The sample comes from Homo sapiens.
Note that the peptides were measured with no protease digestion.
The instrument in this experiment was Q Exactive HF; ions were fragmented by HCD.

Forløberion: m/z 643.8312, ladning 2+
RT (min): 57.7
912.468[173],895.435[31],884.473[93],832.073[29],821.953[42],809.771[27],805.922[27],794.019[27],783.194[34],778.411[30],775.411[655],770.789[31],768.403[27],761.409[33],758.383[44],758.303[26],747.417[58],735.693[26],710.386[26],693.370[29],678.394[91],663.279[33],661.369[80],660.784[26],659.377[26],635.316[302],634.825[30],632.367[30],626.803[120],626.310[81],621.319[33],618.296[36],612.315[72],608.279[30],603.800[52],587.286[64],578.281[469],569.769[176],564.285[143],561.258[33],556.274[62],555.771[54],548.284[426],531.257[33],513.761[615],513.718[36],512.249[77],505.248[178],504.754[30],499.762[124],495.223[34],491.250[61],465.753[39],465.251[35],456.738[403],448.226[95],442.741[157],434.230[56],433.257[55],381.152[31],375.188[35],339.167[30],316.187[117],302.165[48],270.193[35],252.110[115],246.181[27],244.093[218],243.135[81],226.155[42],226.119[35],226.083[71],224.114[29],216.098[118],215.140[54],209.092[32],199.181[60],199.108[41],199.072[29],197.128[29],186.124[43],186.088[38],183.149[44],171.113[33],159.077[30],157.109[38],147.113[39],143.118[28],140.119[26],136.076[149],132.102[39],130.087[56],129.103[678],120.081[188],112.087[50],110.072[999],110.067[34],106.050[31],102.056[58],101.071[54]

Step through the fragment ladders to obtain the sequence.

The 2+ precursor ion, m/z 643.8312, has neutral mass 1285.648 Da.

Series: y; read from: C-terminus; start: water plus a proton (19.018):
y1 132.102: +113.084 = L/I
y3 375.188: +243.086 = maybe D + Q, or E + N, or G + W; order not shown
y4 512.249: +137.061 = H
From the final y ion to the whole peptide (MH+): 774.41 = an unresolved gap

b ladder, starting at 1.007 for a proton, read from the N-terminus:
b2 270.193: +269.186 = maybe L/I + R; order not shown
b3 433.257: +163.064 = Y
b4 548.284: +115.027 = D
b5 661.369: +113.085 = L/I
b6 775.411: +114.042 = N
b7 912.468: +137.057 = H
End of the b ladder to MH+ - H2O: 356.18 = an unresolved gap

These steps get as far as {269.186}YDLNH{243.086}L, leaving the gaps open. L = Leu or Ile.

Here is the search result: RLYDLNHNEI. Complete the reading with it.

The gap of 269.186 is RL, calculated 269.185.
The gap of 243.086 is NE, calculated 243.086.
Its calculated mass is 1285.641 Da, and the precursor gives 1285.648.

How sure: 0.99
Interpreted peaks:
ion	m/z
imm(E)	102.056
imm(H)	110.072
imm(R-NH3)	112.087
y1	132.102
imm(Y)	136.076
int(NE-CO)	216.098
int(NH-CO)	224.114
int(NE-H2O)	226.083
y2-H2O	243.135
int(NE)	244.093
int(NH)	252.110
b2	270.193
y3	375.188
int(HNE)	381.152
b3	433.257
b7-NH3++	448.226
b7++	456.738
y4-NH3	495.223
b8-H2O++	504.754
b8-NH3++	505.248
y4	512.249
b8++	513.761
b4-NH3	531.257
b4	548.284
b9-NH3++	569.769
b9++	578.281
y5-H2O	608.279
parent-H2O++	634.825
parent-NH3++	635.316
b5	661.369
a6	747.417
b6-NH3	758.383
b6	775.411
a7	884.473
b7	912.468